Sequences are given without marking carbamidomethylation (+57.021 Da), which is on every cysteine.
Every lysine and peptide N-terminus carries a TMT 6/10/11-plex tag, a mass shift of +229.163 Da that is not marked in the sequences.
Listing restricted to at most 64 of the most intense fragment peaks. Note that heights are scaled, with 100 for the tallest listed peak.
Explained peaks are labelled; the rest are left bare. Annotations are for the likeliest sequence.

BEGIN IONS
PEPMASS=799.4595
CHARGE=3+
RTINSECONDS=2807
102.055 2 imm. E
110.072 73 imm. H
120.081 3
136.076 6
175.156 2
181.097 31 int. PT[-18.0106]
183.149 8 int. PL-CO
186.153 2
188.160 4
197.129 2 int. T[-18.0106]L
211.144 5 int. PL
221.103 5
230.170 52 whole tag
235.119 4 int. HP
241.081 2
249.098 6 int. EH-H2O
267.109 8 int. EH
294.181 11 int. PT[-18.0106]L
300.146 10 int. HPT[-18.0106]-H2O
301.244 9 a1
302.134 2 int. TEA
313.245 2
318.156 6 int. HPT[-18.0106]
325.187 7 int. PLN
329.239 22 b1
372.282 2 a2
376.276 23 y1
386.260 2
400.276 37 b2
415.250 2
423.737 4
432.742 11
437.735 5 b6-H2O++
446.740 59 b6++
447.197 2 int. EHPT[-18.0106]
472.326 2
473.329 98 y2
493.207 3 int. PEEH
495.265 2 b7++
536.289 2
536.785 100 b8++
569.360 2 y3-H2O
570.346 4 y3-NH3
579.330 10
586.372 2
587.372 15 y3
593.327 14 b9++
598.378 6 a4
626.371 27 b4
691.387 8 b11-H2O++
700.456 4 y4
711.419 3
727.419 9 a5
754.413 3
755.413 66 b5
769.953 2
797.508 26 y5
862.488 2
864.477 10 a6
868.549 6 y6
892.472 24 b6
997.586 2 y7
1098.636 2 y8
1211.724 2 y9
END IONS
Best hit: VAPEEHPT[-18.0106]LLTEAPLNPK
P(correct): 90%
Modified residues: dehydration on T8; Elemental formula: C104[13C]8H180N24[15N]2O31; Error: +2.1 ppm; Share of listed intensity explained: 92%; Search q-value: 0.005; Order not shown by the fragments: P3-E4

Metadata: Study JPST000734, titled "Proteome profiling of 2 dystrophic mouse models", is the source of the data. Sample organism: Mus musculus. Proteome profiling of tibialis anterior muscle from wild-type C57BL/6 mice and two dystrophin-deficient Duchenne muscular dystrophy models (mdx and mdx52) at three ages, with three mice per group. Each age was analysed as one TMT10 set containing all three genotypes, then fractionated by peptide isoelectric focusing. The sample: strain: C57BL/6 background; material: tibialis anterior muscle; health: mixed: healthy and Duchenne muscular dystrophy models; multiplexed genotypes: wild type, mdx, mdx52 (3 mice each); fraction: IEF fraction 69. The proteins underwent trypsin digestion. Fragmentation by HCD; spectra measured on Q Exactive.